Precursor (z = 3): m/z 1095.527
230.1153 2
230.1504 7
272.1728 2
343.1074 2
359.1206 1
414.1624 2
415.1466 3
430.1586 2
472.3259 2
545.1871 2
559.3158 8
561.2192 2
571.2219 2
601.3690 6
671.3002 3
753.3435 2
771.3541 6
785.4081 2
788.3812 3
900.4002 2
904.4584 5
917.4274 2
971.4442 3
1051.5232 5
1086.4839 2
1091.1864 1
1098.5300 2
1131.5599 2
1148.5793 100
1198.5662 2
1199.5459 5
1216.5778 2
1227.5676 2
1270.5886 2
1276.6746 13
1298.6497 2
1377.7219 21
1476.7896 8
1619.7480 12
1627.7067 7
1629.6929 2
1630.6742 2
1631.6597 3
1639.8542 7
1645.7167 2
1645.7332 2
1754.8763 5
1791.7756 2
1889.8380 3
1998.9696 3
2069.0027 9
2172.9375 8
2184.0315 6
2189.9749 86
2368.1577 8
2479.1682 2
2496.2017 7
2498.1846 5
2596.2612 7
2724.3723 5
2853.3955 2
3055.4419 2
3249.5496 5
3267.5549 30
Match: QTSDEKVEALDAGADDYVTKPFGMDELLAR [99%]
Mods: none
Calculated monoisotopic mass: 3283.5555 Da
Explained intensity: 59%
Bonds covered: 18 of 29
Protein match: KDP operon transcriptional regulatory protein KdpE (kdpE, A0ABY3YXN5)
Organism: Streptomyces rimosus
Measured neutral mass: 3283.559 Da
What each peak is:
  230.1153 b2
  230.1504 int(TK)
  359.1206 int(GADD)
  414.1624 b4-H2O
  415.1466 b4-NH3
  472.3259 y4
  561.2192 b5
  601.3690 y5
  671.3002 b6-H2O
  771.3541 b7-NH3
  788.3812 b7
  900.4002 b8-NH3
  904.4584 y8
  917.4274 b8
  971.4442 b9-NH3
  1051.5232 y9
  1131.5599 y10-NH3
  1148.5793 y10
  1198.5662 b11-H2O
  1199.5459 b11-NH3
  1216.5778 b11
  1270.5886 b12-NH3
  1276.6746 y11
  1298.6497 y24²⁺
  1377.7219 y12
  1476.7896 y13
  1627.7067 b16-H2O
  1639.8542 y14
  1645.7167 b16
  1754.8763 y15
  1791.7756 b17-NH3
  1889.8380 b18-H2O
  2069.0027 y19
  2184.0315 y20
  2368.1577 y22
  2479.1682 y23-H2O
  2596.2612 y24
  2724.3723 y25
  2853.3955 y26
  3055.4419 y28

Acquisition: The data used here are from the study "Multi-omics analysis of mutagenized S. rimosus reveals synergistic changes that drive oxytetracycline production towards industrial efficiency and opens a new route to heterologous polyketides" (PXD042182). Organism: Streptomyces rimosus subsp. rimosus. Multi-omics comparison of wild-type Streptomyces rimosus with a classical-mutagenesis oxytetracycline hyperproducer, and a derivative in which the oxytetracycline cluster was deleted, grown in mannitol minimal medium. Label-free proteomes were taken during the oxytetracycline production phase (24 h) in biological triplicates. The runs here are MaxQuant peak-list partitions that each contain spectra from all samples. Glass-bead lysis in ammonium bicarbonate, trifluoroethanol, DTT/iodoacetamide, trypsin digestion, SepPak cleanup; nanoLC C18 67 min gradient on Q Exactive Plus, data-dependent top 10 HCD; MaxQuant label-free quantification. The sample: material: cells. The protease used was trypsin. The peak lists were processed by MaxQuant, which moves fragments of known charge to their 1+ m/z.